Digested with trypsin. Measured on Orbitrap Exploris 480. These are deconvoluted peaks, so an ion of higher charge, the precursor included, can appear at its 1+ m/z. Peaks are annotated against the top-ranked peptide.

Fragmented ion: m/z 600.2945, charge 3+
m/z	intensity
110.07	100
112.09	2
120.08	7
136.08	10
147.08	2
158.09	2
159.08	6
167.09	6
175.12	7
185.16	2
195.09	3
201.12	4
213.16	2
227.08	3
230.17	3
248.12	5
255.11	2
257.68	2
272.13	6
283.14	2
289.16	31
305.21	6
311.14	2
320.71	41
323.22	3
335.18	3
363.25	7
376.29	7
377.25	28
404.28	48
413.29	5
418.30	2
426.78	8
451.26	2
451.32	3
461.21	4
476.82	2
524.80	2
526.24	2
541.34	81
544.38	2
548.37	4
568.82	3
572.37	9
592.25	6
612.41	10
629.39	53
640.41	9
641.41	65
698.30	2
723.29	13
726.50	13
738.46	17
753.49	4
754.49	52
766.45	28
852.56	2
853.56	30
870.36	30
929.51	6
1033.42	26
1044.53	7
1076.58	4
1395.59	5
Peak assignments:
immonium H: 110.07
b4: 629.39
b1: 404.28
y2: 289.16
y7: 870.36
b5: 766.45
y8: 1033.42
a5: 738.46
y6: 723.29
immonium Y: 136.08
b3: 572.37
immonium F: 120.08
a1: 376.29
y1: 175.12
y2-NH3: 272.13
y5: 592.25
b6: 929.51
intact tag: 305.21
internal GH-CO: 167.09
y12: 1395.59
b7: 1076.58
y4: 461.21
internal GH: 195.09
internal YF-CO: 283.14
y1-NH3: 158.09
internal YF: 311.14
immonium R-NH3: 112.09
a3: 544.38
internal PAGHY: 526.24
y12 2+: 698.30
Best candidate: (tmtpro)-VPAGHYFMMGDNR, 99%
Formula: C73[13C]7H120N20[15N]2O21S2 | Share of listed intensity explained: 52% | Bond coverage: 10 of 12 | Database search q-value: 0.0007 | Precursor neutral mass: 1797.862 Da | Residues whose order the peaks leave open: P2-A3, G10-D11